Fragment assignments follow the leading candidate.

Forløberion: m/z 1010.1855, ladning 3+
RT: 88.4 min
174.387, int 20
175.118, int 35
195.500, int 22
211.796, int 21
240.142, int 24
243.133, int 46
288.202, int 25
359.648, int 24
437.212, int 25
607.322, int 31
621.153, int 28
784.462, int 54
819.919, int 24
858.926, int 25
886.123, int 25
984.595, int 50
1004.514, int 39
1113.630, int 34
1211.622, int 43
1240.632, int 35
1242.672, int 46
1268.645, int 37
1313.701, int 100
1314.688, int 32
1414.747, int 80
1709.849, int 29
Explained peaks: {"y(1)+ +R": 175.118, "y(2)+ +L": 288.202, "y(8)+": 784.462, "y(10)+ +SL": 984.595, "y(11)+ +E": 1113.630, "y(12)+ +E": 1242.672, "y(13)+ +A": 1313.701, "y(14)+ +T": 1414.747, "y(16)++ +SH": 819.919, "y(17)+ +A": 1709.849, "y(23)++": 1211.622, "y(25)++ +GG": 1268.645, "b(2)+ +LE": 243.133, "b(6)+": 607.322, "prec-NH3+++": 1004.514, "EIHG internal": 437.212}
Candidate sequences:
1. LEIHGGPPQNYIASHTAEESLSAGPAILR (prob. 0.90)
Formula: C133H210N38O43
Error: -2.2 ppm
Matched intensity: 73%
Bond coverage: 13 of 28
Protein match: DmX-like protein 1 (DMXL1, Q9Y485)
Precursor neutral mass: 3027.535 Da
Order not fixed by the main ion series: L1-E2, I3-H4, P7-I12, S14-H15, S20-L21, S22-I27

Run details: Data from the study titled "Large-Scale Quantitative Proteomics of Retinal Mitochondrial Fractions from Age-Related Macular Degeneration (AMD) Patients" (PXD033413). The biological source of the sample is Homo sapiens. Sample conditions: material: retinal pigment epithelium, organelle-enriched fraction; clinical group: early AMD (Minnesota Grading System stage 2). The proteins had been digested by trypsin. MS instrument: Orbitrap Fusion Lumos.